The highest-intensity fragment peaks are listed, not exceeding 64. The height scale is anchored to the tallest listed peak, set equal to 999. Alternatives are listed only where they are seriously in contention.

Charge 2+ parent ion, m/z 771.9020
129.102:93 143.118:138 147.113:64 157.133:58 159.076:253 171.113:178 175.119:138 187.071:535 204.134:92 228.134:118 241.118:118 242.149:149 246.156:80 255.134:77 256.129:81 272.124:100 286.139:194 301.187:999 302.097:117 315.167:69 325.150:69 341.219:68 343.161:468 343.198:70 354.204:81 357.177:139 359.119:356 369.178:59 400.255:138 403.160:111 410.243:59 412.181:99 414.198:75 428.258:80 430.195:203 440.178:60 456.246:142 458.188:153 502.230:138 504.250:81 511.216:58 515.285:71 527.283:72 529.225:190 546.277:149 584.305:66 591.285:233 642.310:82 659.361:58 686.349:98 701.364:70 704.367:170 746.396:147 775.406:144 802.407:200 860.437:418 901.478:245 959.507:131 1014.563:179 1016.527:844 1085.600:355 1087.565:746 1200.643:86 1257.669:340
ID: DAVGLAGVNSINWAR (99%)
Modifications: none
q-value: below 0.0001
Protein: Threonine synthase (Pden_4315, A1BA35)
Position in protein: 212-226
Species: Paracoccus denitrificans
Precursor neutral mass: 1541.789 Da
What each peak is: [(143.118, "int. AV-CO"), (159.076, "a2"), (171.113, "int. AV"), (175.119, "y1"), (187.071, "b2"), (228.134, "int. IN"), (242.149, "int. GLA"), (246.156, "y2"), (286.139, "b3"), (315.167, "a4"), (325.150, "b4-H2O"), (341.219, "int. AVGL"), (343.161, "b4"), (456.246, "b5"), (527.283, "b6"), (546.277, "y4"), (584.305, "b7"), (659.361, "y5"), (746.396, "y6"), (860.437, "y7"), (959.507, "y8"), (1016.527, "y9"), (1087.565, "y10"), (1200.643, "y11"), (1257.669, "y12")]
Apparently also in the isolation window: DADGVAIVTWDVPGK, charge 2, m/z 771.89; its peaks: y1 147.113, y2 204.134, y3 301.187, b3 302.097, b4 359.119, y4 400.255, b5 458.188, y5 515.285, b6 529.225, b7 642.310, y6 701.364, y7 802.407, y8 901.478, y9 1014.563, y10 1085.600

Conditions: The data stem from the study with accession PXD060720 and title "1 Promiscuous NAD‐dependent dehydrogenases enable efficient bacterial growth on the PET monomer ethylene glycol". Sample origin: Paracoccus denitrificans SD1. Protease for the digest: trypsin. Instrument: Orbitrap Exploris 480; fragmentation: HCD.